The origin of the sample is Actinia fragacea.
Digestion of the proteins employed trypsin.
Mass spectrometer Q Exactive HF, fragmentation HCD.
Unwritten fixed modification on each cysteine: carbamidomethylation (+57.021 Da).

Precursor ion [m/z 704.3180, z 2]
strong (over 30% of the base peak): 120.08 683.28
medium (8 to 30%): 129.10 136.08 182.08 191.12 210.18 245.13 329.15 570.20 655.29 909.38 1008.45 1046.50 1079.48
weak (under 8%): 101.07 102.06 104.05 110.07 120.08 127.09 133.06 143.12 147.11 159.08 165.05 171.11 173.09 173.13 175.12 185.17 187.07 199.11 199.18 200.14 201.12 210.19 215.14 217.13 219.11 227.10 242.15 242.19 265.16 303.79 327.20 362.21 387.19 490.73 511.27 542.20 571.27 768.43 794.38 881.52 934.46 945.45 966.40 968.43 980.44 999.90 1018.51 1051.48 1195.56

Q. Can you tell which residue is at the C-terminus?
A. That is tyrosine (Y).

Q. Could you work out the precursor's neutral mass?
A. 1406.621 Da, i.e. (m/z − 1.00728) × 2.

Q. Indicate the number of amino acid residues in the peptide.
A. Length: 12 residues.

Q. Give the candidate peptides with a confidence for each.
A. GEMDHLPEVAFY (confidence 0.99)

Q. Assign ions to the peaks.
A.
Imm-E	102.06
Imm-M	104.05
Imm-H	110.07
Imm-F	120.08
Imm-Y	136.08
internal-VA-28	143.12
a2	159.08
internal-VA	171.11
y1	182.08
b2	187.07
internal-AF-28	191.12
internal-PE-28	199.11
internal-AF	219.11
internal-PE	227.10
y2	329.15
a5	542.20
b5	570.20
a6	655.29
b6	683.28
b8	909.38
b9	1008.45
a10	1051.48
b10	1079.48

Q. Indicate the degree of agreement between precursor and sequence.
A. theoretical_mz=704.3161; error=+2.7 ppm.

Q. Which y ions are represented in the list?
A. y1 and y2.